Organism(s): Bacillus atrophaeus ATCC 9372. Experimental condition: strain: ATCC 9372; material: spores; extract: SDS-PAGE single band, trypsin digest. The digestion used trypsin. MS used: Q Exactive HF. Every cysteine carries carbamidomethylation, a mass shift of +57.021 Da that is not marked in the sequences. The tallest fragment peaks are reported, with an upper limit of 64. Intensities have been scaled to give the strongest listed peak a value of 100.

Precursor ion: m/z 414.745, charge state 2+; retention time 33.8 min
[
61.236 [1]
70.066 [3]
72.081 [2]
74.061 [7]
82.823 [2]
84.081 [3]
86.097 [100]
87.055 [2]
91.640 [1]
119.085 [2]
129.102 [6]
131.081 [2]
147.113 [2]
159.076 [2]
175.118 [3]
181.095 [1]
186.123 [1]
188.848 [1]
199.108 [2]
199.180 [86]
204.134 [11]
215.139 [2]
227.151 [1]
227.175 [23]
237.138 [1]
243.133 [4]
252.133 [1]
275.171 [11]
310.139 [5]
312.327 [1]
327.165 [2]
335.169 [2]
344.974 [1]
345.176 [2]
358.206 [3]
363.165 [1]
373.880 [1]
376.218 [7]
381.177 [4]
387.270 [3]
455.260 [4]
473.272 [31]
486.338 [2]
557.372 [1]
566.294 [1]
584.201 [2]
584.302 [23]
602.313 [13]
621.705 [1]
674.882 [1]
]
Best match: LIEPTAGK (prob. 0.99)
Share of listed intensity explained: 87%; Backbone bonds with an ion: 7 of 7; Protein match: Quaternary amine transport ATP-binding protein (BATR1942_20135, A0ABM5M468); Species: Bacillus atrophaeus
Fragment ions:
70.07 imm P
74.06 imm T
84.08 imm K-17
86.10 imm L/I
129.10 y(1)-18
147.11 y(1)
181.10 internal-PT-18
186.12 y(2)-18
199.11 internal-PT
199.18 a(2)
204.13 y(2)
215.14 internal-IE-28
227.18 b(2)
237.14 y(5)^2
243.13 internal-IE
275.17 y(3)
327.17 internal-PTAG
358.21 y(7)^2
376.22 y(4)
455.26 y(5)-18
473.27 y(5)
584.30 y(6)-18
602.31 y(6)